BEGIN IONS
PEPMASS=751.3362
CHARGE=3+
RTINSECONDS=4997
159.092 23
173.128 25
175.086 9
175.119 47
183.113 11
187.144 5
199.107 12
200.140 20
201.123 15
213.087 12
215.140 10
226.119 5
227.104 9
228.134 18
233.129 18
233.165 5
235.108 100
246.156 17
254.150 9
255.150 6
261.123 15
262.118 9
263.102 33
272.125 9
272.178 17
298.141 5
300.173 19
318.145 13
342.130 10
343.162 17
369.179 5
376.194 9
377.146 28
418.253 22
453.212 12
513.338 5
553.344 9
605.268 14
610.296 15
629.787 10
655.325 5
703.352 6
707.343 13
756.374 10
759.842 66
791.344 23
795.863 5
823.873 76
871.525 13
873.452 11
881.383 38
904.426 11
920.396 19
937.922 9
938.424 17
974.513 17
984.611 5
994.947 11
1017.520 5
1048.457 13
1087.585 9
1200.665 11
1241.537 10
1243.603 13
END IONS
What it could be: unidentified

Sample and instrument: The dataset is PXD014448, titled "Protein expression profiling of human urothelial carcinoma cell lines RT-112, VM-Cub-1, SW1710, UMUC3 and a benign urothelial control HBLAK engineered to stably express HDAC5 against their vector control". Sampled organism(s): Homo sapiens. Sample details: strain: HBLAK; material: cultured cells; genotype: empty vector control; health: benign urothelial; medium: CnT-Prime epithelial culture medium. Digestion enzyme: trypsin. Which instrument and fragmentation? Q Exactive and HCD.